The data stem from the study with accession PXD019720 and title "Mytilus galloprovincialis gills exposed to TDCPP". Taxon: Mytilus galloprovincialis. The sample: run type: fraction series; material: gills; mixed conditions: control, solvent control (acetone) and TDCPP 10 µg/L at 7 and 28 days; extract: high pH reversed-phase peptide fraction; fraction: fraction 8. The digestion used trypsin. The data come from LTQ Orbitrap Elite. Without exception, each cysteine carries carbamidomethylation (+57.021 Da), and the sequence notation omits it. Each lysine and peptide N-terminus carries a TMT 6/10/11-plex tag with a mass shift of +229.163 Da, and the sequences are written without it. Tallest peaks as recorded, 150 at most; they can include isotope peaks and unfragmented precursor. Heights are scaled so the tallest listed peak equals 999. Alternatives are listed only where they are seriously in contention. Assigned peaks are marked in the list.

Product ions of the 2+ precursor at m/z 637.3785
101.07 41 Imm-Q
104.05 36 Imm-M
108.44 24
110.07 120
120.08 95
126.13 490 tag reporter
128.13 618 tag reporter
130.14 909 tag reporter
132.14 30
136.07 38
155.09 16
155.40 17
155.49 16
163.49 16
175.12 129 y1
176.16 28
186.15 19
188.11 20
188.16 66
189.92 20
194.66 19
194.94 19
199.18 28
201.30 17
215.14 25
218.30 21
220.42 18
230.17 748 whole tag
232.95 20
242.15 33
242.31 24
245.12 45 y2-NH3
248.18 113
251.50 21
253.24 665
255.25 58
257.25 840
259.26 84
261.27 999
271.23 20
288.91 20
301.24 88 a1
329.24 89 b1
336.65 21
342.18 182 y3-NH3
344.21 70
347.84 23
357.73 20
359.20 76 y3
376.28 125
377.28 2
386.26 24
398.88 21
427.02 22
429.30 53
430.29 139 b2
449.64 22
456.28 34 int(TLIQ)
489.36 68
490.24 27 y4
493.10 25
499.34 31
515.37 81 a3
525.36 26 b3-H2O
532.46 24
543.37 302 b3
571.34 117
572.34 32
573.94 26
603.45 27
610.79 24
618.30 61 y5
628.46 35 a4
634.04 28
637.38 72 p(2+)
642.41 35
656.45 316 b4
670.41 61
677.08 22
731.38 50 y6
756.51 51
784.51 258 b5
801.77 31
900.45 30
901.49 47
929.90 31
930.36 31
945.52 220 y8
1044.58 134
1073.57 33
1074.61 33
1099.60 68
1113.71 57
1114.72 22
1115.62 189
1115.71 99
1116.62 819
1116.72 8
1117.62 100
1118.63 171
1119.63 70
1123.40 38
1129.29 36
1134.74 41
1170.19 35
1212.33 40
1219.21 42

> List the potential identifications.
VTLIQMPSR (99%)